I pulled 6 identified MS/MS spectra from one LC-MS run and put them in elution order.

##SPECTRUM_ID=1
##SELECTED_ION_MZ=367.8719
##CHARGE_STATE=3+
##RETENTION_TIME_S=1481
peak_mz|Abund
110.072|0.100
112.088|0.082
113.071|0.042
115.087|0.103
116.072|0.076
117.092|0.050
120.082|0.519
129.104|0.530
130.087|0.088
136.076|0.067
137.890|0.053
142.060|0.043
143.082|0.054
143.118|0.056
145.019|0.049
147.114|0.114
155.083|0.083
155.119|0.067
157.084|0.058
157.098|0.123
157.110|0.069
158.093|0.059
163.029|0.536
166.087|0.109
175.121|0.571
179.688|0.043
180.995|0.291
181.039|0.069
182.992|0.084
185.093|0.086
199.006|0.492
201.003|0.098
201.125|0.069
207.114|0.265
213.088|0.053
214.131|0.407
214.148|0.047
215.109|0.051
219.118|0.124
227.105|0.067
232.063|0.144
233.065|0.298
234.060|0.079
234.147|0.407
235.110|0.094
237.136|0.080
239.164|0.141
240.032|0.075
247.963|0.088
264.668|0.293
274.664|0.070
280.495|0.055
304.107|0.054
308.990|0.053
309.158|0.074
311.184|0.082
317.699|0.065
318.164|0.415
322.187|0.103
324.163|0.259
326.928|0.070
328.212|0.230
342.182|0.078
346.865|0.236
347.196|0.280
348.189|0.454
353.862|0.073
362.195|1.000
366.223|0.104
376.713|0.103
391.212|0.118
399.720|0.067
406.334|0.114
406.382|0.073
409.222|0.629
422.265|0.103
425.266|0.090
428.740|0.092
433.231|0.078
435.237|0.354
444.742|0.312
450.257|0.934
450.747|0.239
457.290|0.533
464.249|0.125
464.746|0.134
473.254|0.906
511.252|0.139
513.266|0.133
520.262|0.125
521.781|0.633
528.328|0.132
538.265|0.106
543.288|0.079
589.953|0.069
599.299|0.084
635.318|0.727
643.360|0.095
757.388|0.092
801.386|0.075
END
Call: RGPRPESFR
Probability correct: 0.99
Calculated mass: 1100.5839 Da; Organism: Homo sapiens; Order not fixed by the main ion series: none
Peak annotations: 362.195 [precursor-NH3^3], 450.257 [b4-NH3], 473.254 [y8^2], 635.318 [y5], 409.222 [y3], 175.121 [y1], 120.082 [immonium F], 318.164 [y5^2], 234.147 [b4^2], 214.131 [b2], 444.742 [y7^2], 347.196 [b6^2], 207.114 [SF-CO internal], 464.746 [b8^2 M+1], 464.249 [b8^2], 520.262 [y4-H2O], 391.212 [y3-H2O], 538.265 [y4], 322.187 [y2], 235.110 [SF internal], 155.083 [GP internal], 112.088 [immonium R-NH3], 311.184 [b3], 309.158 [y5-H2O^2], 157.110 [y1-H2O], 227.105 [PE internal], 158.093 [y1-NH3]

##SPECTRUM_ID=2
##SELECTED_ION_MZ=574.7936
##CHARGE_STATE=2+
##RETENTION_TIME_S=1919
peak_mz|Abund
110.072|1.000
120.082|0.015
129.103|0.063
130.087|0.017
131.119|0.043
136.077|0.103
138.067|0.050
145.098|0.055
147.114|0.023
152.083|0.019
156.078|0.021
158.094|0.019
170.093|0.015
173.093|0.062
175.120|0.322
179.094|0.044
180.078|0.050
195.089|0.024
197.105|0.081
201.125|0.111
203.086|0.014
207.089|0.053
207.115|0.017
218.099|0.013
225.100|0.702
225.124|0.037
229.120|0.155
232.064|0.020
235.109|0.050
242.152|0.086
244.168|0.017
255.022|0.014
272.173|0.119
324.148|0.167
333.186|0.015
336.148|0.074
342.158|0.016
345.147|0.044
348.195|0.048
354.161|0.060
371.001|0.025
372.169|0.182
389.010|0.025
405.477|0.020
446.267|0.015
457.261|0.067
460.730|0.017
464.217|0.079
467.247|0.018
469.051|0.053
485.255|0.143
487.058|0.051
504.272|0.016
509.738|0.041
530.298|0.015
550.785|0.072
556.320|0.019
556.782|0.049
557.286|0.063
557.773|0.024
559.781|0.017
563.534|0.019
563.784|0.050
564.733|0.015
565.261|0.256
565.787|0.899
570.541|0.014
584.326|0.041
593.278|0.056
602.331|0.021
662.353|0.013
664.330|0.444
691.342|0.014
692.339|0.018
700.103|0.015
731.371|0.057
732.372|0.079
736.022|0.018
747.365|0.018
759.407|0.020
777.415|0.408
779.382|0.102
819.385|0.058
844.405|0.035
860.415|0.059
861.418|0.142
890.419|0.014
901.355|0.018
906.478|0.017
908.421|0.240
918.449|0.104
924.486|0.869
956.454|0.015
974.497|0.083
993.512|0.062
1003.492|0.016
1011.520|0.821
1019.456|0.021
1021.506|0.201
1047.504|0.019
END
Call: HSFIVTSSDR
Probability correct: 0.99
Calculated mass: 1147.5622 Da; Organism: Homo sapiens; Order not fixed by the main ion series: S7-D9
Peak annotations: 110.072 [immonium H], 565.787 [precursor-H2O^2], 924.486 [y8], 1011.520 [y9], 225.100 [b2], 664.330 [y6], 777.415 [y7], 175.120 [y1], 565.261 [y5], 372.169 [b3], 485.255 [b4], 201.125 [VT internal], 197.105 [a2], 464.217 [y4], 457.261 [a4], 993.512 [y9-H2O], 354.161 [b3-H2O], 207.089 [b2-H2O], 235.109 [SF internal], 348.195 [SFI internal], 584.326 [b5], 759.407 [y7-H2O], 158.094 [y1-NH3], 467.247 [b4-H2O], 906.478 [y8-H2O], 207.115 [SF-CO internal], 120.082 [immonium F], 956.454 [b9-H2O]

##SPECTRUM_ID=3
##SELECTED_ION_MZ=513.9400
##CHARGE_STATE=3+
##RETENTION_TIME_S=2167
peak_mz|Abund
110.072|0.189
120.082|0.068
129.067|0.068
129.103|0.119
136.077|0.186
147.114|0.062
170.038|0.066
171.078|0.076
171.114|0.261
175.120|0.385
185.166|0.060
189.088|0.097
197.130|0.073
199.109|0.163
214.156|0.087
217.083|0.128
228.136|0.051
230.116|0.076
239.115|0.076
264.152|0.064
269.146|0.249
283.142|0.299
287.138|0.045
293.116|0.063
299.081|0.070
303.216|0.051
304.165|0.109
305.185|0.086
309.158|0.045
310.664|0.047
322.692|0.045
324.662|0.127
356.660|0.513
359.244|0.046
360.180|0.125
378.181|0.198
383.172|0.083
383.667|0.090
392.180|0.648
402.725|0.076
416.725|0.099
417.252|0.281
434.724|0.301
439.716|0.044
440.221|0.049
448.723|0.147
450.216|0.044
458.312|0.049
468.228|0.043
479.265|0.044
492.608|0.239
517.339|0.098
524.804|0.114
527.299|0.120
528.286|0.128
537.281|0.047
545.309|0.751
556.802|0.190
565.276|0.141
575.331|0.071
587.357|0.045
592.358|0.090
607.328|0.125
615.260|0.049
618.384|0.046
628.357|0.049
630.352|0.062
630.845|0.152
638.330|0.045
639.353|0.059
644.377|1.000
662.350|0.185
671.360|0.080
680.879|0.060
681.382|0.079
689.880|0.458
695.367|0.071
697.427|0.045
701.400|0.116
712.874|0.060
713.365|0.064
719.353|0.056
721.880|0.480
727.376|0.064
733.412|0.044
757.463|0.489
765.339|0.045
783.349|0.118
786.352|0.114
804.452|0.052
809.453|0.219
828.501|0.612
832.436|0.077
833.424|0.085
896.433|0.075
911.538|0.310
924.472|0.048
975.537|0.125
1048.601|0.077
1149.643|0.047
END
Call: PTQTHM[Oxidation]ALVQLER
Probability correct: 0.99
Calculated mass: 1538.7875 Da; Organism: Homo sapiens; Order not fixed by the main ion series: none
Peak annotations: 644.377 [y5], 545.309 [y4], 392.180 [b7^2], 828.501 [y7], 356.660 [b6^2], 757.463 [y6], 721.880 [y12^2], 689.880 [y12-CH4SO^2], 175.120 [y1], 911.538 [y8-CH4SO], 283.142 [b5^2], 417.252 [y3], 171.114 [a2], 492.608 [precursor-CH4SO^3], 556.802 [y9^2], 110.072 [immonium H], 662.350 [y11-H2O^2], 199.109 [b2], 448.723 [b8^2], 565.276 [b5], 528.286 [y4-NH3], 607.328 [y10^2], 975.537 [y8], 527.299 [y4-H2O], 783.349 [b7], 524.804 [y9-CH4SO^2], 304.165 [y2], 383.667 [b7-NH3^2], 383.172 [b7-H2O^2], 671.360 [y11^2], 832.436 [b8-CH4SO], 1048.601 [y9-CH4SO], 230.116 [TQ internal], 239.115 [TH internal], 896.433 [b8], 575.331 [y10-CH4SO^2], 713.365 [y12-NH3^2], 264.152 [y4-H2O^2], 712.874 [y12-H2O^2], 639.353 [y11-CH4SO^2], 719.353 [b7-CH4SO], 228.136 [VQ internal], 440.221 [b8-H2O^2 M+1], 1149.643 [y10-CH4SO], 537.281 [a5], 322.692 [y5^2], 309.158 [b3-H2O], 765.339 [b7-H2O], 287.138 [y2-NH3], 479.265 [y8-H2O^2], 439.716 [b8-H2O^2]

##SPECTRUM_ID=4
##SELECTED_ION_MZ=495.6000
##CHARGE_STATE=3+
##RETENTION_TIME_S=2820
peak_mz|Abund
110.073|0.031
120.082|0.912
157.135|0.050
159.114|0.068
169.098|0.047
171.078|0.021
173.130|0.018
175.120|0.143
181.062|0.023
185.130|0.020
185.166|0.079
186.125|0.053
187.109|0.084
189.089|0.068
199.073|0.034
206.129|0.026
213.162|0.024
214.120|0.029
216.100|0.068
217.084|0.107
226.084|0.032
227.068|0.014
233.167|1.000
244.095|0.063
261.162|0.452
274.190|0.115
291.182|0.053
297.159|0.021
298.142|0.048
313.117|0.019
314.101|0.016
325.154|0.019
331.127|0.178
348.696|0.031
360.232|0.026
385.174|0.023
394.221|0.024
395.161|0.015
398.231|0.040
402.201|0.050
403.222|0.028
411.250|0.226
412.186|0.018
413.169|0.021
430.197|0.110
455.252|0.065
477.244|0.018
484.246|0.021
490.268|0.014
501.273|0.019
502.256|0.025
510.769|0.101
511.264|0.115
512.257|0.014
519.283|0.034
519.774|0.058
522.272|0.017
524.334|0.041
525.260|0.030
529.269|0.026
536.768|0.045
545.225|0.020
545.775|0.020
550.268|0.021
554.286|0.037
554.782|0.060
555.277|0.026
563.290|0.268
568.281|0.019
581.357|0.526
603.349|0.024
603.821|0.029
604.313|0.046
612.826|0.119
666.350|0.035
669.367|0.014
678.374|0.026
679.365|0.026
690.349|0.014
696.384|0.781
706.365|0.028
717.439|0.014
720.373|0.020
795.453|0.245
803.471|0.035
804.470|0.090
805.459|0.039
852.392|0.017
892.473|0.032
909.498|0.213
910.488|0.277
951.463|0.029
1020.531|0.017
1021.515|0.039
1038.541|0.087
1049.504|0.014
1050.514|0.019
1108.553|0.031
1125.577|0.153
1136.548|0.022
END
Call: FLVSQ[Deamidated]NVDGLHVR
Probability correct: 0.85
Alternative assignments: another sequence or form [0.15]
Calculated mass: 1483.7783 Da; Organism: Homo sapiens; Order not fixed by the main ion series: none
Peak annotations: 233.167 [a2], 120.082 [immonium F], 696.384 [y6], 581.357 [y5], 261.162 [b2], 563.290 [y10^2], 795.453 [y7], 411.250 [y3], 909.498 [y8], 331.127 [SQ[Deamidated]N internal], 1125.577 [y10], 175.120 [y1], 612.826 [y11^2], 274.190 [y2], 511.264 [y9-NH3^2], 430.197 [VSQ[Deamidated]N internal], 217.084 [SQ[Deamidated] internal], 510.769 [y9-H2O^2], 1038.541 [y9], 187.109 [VS internal], 185.166 [LV-CO internal], 159.114 [VS-CO internal], 216.100 [Q[Deamidated]N-CO internal], 189.089 [SQ[Deamidated]-CO internal], 455.252 [y8^2], 244.095 [Q[Deamidated]N internal], 554.782 [y10-NH3^2], 519.774 [y9^2], 291.182 [y5^2], 186.125 [NV-CO internal], 169.098 [VS-H2O internal], 604.313 [y11-NH3^2], 524.334 [y4], 398.231 [y7^2], 1021.515 [y9-NH3], 554.286 [y10-H2O^2], 199.073 [SQ[Deamidated]-H2O internal], 892.473 [y8-NH3], 348.696 [y6^2], 1108.553 [y10-NH3], 110.073 [immonium H], 603.821 [y11-H2O^2], 214.120 [NV internal], 360.232 [b3], 206.129 [y3^2], 678.374 [y6-H2O], 213.162 [LV internal], 394.221 [y3-NH3], 313.117 [SQ[Deamidated]N-H2O internal], 1020.531 [y9-H2O], 690.349 [b6], 669.367 [y12^2]

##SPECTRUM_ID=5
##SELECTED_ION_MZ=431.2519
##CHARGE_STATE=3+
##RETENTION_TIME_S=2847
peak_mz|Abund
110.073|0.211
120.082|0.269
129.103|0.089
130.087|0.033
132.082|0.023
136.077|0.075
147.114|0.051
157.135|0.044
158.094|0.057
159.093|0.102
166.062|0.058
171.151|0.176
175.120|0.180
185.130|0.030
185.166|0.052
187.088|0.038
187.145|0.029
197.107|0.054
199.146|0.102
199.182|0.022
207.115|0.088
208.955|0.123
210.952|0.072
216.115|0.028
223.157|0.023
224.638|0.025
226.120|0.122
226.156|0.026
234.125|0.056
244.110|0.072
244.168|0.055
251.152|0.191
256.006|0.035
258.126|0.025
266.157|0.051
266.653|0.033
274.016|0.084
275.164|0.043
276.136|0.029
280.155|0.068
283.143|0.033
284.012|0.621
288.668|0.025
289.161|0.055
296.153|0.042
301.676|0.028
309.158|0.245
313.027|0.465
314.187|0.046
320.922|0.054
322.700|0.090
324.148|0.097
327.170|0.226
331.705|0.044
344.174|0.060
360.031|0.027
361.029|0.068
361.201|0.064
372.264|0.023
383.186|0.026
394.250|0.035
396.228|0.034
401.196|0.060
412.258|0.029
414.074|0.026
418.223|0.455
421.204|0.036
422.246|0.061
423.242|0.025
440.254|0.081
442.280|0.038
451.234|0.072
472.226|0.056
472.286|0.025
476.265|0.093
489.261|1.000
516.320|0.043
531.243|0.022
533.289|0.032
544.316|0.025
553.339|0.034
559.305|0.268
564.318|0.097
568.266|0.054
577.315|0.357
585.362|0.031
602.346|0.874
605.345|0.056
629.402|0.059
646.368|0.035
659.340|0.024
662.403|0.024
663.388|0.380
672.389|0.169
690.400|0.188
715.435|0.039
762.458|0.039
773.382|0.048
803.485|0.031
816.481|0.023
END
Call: IHPQTIIAGWR
Probability correct: 0.90
Calculated mass: 1290.7197 Da; Order not fixed by the main ion series: I1-H2, P3-Q4
Peak annotations: 489.261 [y4], 602.346 [y5], 418.223 [y3], 577.315 [b5], 309.158 [PQT-H2O internal], 327.170 [PQT internal], 110.073 [immonium H], 251.152 [b2], 690.400 [b6], 175.120 [y1], 672.389 [b6-H2O], 226.120 [PQ internal], 159.093 [immonium W], 476.265 [b4], 440.254 [PQTI internal], 244.110 [GW internal], 280.155 [b5-H2O^2], 361.201 [y2], 401.196 [y3-NH3], 344.174 [y2-NH3], 158.094 [y1-NH3], 289.161 [b5^2], 157.135 [IA-CO internal], 715.435 [y6], 646.368 [precursor^2], 553.339 [PQTII internal], 803.485 [b7], 185.130 [IA internal], 301.676 [y5^2], 216.115 [GW-CO internal], 662.403 [a6], 223.157 [a2], 816.481 [y7]

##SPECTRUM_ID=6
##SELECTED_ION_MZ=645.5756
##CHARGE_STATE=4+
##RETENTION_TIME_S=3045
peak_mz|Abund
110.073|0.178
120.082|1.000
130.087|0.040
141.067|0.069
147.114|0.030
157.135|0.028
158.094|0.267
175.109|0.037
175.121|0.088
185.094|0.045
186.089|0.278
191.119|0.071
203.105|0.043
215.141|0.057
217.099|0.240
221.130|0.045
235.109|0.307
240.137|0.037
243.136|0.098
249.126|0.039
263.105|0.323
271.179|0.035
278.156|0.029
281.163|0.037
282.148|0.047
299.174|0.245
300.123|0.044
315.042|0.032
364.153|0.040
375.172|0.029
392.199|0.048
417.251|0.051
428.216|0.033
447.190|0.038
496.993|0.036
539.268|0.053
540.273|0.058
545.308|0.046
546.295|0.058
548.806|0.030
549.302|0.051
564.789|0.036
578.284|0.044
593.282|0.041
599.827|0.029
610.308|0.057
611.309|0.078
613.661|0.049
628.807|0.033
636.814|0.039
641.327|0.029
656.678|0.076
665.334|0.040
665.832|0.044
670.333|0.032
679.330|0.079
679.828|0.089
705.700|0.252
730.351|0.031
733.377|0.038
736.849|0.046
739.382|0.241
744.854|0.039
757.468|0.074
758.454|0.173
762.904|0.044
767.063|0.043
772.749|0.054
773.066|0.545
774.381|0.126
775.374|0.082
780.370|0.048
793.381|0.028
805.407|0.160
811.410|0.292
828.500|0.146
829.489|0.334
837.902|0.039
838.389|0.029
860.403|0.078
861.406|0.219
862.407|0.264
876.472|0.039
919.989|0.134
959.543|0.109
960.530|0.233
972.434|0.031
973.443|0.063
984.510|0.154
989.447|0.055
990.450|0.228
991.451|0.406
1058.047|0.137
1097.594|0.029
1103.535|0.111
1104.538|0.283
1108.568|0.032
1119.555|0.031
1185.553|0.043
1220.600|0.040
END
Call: FDTTFESARPTQTHMALVQ[Deamidated]LER
Probability correct: 0.90
Alternative assignments: FDTTFESARPTQ[Deamidated]THMALVQLER [0.10]
Too few site-determining ions to place the modification firmly.
Calculated mass: 2578.2486 Da; Organism: Homo sapiens; Order not fixed by the main ion series: A8-R9, P10-Q12, L17-V18, L20-E21
Peak annotations, taking the likeliest candidate: 120.082 [immonium F], 773.066 [y20^3], 829.489 [y7], 263.105 [b2], 235.109 [a2], 811.410 [y21^3], 158.094 [y1-NH3], 705.700 [y18^3], 739.382 [y19^3], 960.530 [y8], 110.073 [immonium H], 758.454 [y6], 984.510 [y17^2], 1058.047 [y18^2], 919.989 [y16^2], 243.136 [Q[Deamidated]L internal], 175.121 [y1], 656.678 [y17^3], 546.295 [y4], 215.141 [Q[Deamidated]L-CO internal], 417.251 [y3], 549.302 [y9^2], 613.661 [y16^3], 185.094 [TT-H2O internal], 221.130 [TF-CO internal], 762.904 [y13^2], 203.105 [TT internal], 364.153 [b3], 249.126 [TF internal], 876.472 [y15^2], 447.190 [b4-H2O], 175.109 [TT-CO internal], 428.216 [PTQT internal], 1108.568 [y19^2], 1097.594 [y9], 641.327 [precursor-NH3^4], 599.827 [y10^2]

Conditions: The biological source of the sample is Homo sapiens. Protein digestion was performed with trypsin. Frag. method: HCD.